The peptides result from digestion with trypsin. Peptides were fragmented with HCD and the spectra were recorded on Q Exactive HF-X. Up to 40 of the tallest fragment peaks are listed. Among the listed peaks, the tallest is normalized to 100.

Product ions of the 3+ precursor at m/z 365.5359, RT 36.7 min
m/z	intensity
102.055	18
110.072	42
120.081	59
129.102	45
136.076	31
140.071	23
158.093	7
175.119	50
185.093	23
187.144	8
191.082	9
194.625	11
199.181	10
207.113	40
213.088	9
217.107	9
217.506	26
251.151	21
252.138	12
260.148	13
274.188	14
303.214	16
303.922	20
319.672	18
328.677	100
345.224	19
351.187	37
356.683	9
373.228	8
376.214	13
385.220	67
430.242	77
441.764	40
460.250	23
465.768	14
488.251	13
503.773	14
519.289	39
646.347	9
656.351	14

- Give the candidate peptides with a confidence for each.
  (-17.03)-QTLLHSEKR
Estimated probability: 0.99

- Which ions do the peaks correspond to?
  102.055: immonium E
110.072: immonium H
158.093: y1-NH3
175.119: y1
185.093: a2
213.088: b2
251.151: internal LH
260.148: y4^2
303.214: y2
319.672: y5-H2O^2
328.677: y5^2
376.214: y6-H2O^2
385.220: y6^2
441.764: y7^2
519.289: y4
656.351: y5

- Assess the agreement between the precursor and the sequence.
  Compared with the calculated m/z (365.5366), the error amounts to -1.9 ppm.

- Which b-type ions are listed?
  b2.

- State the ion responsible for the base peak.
  m/z 328.677 corresponds to y5^2, i.e. the last 5 residues (HSEKR), charge 2+.

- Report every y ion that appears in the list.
  y1, y2, y4, y5, y6 and y7.